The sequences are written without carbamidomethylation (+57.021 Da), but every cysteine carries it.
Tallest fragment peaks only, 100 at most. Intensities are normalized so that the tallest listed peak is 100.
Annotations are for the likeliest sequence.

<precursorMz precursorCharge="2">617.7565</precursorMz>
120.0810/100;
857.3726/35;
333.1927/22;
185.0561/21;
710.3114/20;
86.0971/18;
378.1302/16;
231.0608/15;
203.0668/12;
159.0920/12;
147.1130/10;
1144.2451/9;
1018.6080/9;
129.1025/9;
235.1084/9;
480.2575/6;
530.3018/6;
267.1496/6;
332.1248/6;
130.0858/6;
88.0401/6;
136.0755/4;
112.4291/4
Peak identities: y1 (147.1130), y2 (333.1927), y3 (480.2575), y5 (710.3114), y6 (857.3726), b2 (231.0608), b3 (378.1302), y1-H2O (129.1025), y1-NH3 (130.0858), a1 (88.0401), a2 (203.0668), Imm-F (120.0810), Imm-W (159.0920)
Rank 1: DDFFDDFWK
Match probability: 99%
PTMs: none
Elemental formula: C60H71N11O18
Precursor error: +0.5 ppm
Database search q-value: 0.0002
Protein's organism: Candida albicans
Neutral mass: 1233.498 Da

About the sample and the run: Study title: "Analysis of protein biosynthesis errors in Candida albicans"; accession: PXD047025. The sample is from Candida albicans. Glass-bead lysis, then 12% SDS-PAGE with 8 gel fractions per lane and in-gel tryptic digestion. C18 nanoLC with a 92 min gradient on a Q Exactive, DDA top-10 HCD. Reinjections used exclusion lists of the most abundant peptides. The sample: strain: T0; genotype: wild type; material: cells; medium: YPD; time: exponential phase (OD 1.0-1.5). Peptides were generated by digestion with trypsin. Measured on Q Exactive.